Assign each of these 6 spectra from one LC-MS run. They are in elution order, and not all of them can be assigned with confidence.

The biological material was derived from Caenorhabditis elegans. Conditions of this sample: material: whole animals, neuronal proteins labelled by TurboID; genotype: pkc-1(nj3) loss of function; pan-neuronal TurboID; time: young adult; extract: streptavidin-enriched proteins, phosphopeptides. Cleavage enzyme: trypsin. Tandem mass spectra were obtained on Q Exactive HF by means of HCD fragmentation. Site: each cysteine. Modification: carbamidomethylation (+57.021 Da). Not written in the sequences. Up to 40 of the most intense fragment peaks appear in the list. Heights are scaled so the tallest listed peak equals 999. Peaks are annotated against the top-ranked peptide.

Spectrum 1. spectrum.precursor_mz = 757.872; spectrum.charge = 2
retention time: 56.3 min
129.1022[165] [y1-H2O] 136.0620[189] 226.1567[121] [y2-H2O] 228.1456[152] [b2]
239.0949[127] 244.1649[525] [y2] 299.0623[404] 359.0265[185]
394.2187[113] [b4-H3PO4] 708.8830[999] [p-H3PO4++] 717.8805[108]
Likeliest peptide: RAPS(ph)PKEDAAPAPK
Match probability: 60%

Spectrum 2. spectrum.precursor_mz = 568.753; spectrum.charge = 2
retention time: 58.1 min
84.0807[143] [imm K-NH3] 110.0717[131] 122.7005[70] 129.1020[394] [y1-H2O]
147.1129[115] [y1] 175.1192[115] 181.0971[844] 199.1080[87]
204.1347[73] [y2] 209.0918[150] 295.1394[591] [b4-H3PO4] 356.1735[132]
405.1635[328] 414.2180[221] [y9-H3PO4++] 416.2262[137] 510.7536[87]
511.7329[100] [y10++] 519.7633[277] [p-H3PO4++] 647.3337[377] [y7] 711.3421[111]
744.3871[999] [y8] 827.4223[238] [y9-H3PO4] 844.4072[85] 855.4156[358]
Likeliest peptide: GGPT(ph)PPGTTSGK
Match probability: 98%
Calculated monoisotopic mass: 1135.4911 Da | Share of listed intensity explained: 57% | Bond coverage: 5 of 11 | Order not fixed by the main ion series: P3-T4, P6-S10

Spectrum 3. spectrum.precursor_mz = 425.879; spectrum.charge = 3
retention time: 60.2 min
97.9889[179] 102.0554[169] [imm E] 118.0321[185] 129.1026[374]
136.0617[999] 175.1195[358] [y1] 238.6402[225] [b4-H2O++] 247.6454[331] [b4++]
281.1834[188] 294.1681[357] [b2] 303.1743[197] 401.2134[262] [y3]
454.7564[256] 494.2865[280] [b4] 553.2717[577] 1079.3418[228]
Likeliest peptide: RHVTIST(ph)PER
Match probability: 55%
Lower-ranked matches: RHVTIS(ph)TPER [25%]
The peaks do not settle the modification site.

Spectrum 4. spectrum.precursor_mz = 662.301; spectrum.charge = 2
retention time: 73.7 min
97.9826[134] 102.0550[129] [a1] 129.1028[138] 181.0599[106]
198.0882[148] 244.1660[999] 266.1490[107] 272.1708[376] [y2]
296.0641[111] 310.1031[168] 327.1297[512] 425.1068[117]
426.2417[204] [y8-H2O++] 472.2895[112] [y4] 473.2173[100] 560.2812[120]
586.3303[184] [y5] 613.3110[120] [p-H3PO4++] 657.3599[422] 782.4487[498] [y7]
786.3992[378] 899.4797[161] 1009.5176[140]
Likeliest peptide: ES(ph)SASPVNSLPR
Match probability: 85%
Calculated monoisotopic mass: 1322.5868 Da | Share of listed intensity explained: 30% | Bond coverage: 4 of 11 | Order not fixed by the main ion series: E1-S5, P6-V7, S9-L10, P11-R12

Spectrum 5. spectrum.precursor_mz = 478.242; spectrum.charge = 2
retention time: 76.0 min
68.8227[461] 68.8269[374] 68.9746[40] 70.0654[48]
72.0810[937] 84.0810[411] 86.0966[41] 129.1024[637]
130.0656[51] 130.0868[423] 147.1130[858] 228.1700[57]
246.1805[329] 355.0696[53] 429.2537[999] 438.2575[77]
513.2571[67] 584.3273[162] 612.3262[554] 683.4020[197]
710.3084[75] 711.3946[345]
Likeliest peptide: unidentified

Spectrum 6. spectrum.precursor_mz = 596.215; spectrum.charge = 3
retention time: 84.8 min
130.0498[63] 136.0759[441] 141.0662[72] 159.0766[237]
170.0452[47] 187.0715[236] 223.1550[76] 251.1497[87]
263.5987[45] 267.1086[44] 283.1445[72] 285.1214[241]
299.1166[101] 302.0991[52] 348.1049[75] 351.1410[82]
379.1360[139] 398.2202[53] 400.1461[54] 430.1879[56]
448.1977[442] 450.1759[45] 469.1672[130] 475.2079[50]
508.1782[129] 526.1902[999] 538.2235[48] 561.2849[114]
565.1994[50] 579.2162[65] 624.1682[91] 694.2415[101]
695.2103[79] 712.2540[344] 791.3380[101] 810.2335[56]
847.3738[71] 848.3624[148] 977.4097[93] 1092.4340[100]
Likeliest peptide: unidentified